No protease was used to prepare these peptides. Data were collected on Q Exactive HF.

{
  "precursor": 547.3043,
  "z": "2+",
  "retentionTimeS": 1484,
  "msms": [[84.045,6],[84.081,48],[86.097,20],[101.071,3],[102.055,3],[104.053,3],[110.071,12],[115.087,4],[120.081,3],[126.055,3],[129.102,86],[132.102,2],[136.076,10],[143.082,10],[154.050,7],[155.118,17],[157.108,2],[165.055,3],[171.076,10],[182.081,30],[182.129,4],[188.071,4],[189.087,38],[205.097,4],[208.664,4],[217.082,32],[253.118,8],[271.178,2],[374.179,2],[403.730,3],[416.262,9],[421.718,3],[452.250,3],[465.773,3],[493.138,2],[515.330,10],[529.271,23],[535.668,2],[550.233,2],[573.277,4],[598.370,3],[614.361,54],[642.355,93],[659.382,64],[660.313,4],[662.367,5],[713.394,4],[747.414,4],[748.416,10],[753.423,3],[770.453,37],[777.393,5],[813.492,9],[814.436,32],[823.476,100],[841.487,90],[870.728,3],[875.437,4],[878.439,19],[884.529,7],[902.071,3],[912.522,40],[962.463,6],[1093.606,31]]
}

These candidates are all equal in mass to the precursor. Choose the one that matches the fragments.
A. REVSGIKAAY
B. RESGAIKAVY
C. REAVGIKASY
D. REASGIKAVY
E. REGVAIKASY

Answer: A
Matched b and y ions per candidate: 8 for A, 2 for B, 2 for C, 2 for D and 2 for E.

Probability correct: 99%
Peak assignments:
84.05  imm E-18
84.08  imm K-17
86.10  imm L/I
102.06  imm E
115.09  AA-28 internal
136.08  imm Y
143.08  AA internal
182.08  y(1)
253.12  y(2)
271.18  KAA internal
452.25  y(4)
529.27  b(5)
614.36  a(6)
642.36  b(6)
753.42  b(7)-17
770.45  b(7)
813.49  a(8)
823.48  b(8)-18
841.49  b(8)
884.53  a(9)
912.52  b(9)